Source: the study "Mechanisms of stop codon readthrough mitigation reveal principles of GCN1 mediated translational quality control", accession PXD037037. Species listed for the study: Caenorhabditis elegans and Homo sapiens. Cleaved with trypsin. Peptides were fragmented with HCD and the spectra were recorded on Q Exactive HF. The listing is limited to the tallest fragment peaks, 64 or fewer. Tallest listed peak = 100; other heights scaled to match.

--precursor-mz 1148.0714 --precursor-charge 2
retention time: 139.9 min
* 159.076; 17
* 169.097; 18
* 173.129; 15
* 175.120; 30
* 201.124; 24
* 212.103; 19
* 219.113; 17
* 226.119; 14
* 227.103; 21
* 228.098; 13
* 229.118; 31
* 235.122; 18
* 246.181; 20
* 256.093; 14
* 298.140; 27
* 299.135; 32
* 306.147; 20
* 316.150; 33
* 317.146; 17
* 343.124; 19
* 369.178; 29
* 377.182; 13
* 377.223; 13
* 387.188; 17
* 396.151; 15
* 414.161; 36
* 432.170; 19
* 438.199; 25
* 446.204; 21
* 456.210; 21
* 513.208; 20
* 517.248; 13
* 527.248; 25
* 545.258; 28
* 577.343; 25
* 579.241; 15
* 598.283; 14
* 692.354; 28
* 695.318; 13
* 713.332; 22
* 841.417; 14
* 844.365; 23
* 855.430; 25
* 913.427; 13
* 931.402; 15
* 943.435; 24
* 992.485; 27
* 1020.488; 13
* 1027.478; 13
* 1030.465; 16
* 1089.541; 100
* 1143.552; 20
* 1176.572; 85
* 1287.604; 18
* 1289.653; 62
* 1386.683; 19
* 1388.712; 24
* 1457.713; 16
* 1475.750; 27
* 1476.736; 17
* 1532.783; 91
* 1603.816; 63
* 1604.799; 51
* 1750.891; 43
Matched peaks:
  159.076 internal SA
  201.124 a2
  219.113 internal AF
  229.118 b2
  246.181 y2
  298.140 b3-H2O
  306.147 internal SAF
  316.150 b3
  317.146 internal SASA
  369.178 b4-H2O
  377.182 internal ASAF
  377.223 y3
  387.188 b4
  456.210 b5-H2O
  513.208 internal PHYD
  527.248 b6-H2O
  545.258 b6
  577.343 y5
  855.430 y7
  992.485 y8
  1089.541 y9
  1176.572 y10
  1289.653 y11
  1388.712 y12
  1475.750 y13
  1532.783 y14
  1603.816 y15
  1750.891 y16
Leading candidate: LDSASAFAGSVISPHYDSLMVK
Estimated probability: 99%
Other contenders: none
Matched intensity: 57%
Cleavages seen: 16 of 21
From protein: Pyruvate carboxylase 1 (pyc-1, O17732)
Organism: Caenorhabditis elegans
Residues whose order the peaks leave open: L1-D2, S5-A6, Y16-D17, S18-L19, V21-K22